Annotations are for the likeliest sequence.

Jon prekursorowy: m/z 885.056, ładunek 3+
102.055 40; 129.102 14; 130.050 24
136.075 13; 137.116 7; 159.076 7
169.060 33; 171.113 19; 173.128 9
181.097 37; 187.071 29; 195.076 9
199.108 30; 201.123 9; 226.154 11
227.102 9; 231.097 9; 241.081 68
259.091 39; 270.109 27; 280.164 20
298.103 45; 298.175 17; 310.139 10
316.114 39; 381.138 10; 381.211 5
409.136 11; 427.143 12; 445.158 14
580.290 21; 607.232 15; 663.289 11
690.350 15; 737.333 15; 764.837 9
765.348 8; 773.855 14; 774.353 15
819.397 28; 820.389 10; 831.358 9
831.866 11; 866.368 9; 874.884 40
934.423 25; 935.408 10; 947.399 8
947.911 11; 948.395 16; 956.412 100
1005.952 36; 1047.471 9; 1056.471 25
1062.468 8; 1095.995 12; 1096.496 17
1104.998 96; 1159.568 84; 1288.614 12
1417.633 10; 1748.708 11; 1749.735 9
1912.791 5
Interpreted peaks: y(6) 690.350, y(7) 819.397, y(8) 934.423, y(10) 1159.568, y(10)^2 580.290, y(11) 1288.614, y(13)^2 773.855, y(14)^2 831.358, y(15)^2 874.884, y(16)^2 956.412, y(17)^2 1005.952, y(18)^2 1056.471, y(19)^2 1104.998, b(2) 187.071, b(3) 316.114, b(4) 445.158, y(13)-NH3^2 765.348, y(15)-NH3^2 866.368, y(16)-H2O^2 947.399, y(16)-NH3^2 947.911, y(18)-H2O^2 1047.471, y(19)-H2O^2 1095.995, y(19)-NH3^2 1096.496, b(2)-H2O 169.060, b(3)-H2O 298.103, b(4)-H2O 427.143, a(1) 102.055, a(2) 159.076, int. PT-CO 171.113, int. TV-CO 173.128, int. PT-H2O 181.097, int. PT 199.108, int. TV 201.123, int. PK 226.154, int. EP 227.102, int. EE-CO 231.097, int. EE-H2O 241.081, int. EE 259.091, int. PTV-H2O 280.164, int. PTV 298.175, immonium Y 136.075, y(13)^2 isotope 774.353, y(14)^2 isotope 831.866
Suggested sequence: EGEEPTVYSDEEEPKDESARKND (secure, 99%)
Chemical formula: C108H165N29O49
Monoisotopic mass: 2652.1311 Da
Matched intensity: 82%
Taxon: Homo sapiens
Measured neutral mass: 2652.146 Da

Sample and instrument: Material from Homo sapiens was analysed. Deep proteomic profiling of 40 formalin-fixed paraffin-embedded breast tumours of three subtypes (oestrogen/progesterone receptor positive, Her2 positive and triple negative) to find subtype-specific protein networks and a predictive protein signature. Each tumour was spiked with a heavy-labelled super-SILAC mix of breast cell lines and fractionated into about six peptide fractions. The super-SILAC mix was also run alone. The sample: material: breast tumour tissue (FFPE) spiked with super-SILAC mix. Spectra were acquired by HCD fragmentation.